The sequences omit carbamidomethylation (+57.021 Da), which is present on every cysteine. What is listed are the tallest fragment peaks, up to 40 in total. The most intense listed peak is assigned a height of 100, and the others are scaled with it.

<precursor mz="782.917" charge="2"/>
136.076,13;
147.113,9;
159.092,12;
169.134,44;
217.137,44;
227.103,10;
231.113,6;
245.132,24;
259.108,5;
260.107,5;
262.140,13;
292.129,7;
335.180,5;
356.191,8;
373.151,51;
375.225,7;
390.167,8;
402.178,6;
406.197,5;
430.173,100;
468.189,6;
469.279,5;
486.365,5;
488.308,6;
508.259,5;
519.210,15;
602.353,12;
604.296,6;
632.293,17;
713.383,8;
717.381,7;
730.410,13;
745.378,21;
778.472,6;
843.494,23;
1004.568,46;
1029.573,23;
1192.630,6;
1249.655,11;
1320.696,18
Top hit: LMAGYWLQNLIDK
Est. probability: 99%
Alternative assignments: none in contention
Molecular formula: C73H113N17O19S
Bonds covered: 11 of 12
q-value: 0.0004
Neutral mass: 1563.819 Da
Interpreted peaks: 136.08: immonium Y | 147.11: y1 | 159.09: immonium W | 217.14: a2 | 245.13: b2 | 260.11: internal-MAG | 262.14: y2 | 292.13: internal-AGY | 356.19: internal-LQN | 375.23: y3 | 469.28: internal-LQNL | 488.31: y4 | 602.35: y5 | 713.38: y6-NH3 | 730.41: y6 | 843.49: y7 | 1029.57: y8 | 1192.63: y9 | 1249.66: y10 | 1320.70: y11

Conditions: Digested with trypsin. Fragmented by HCD.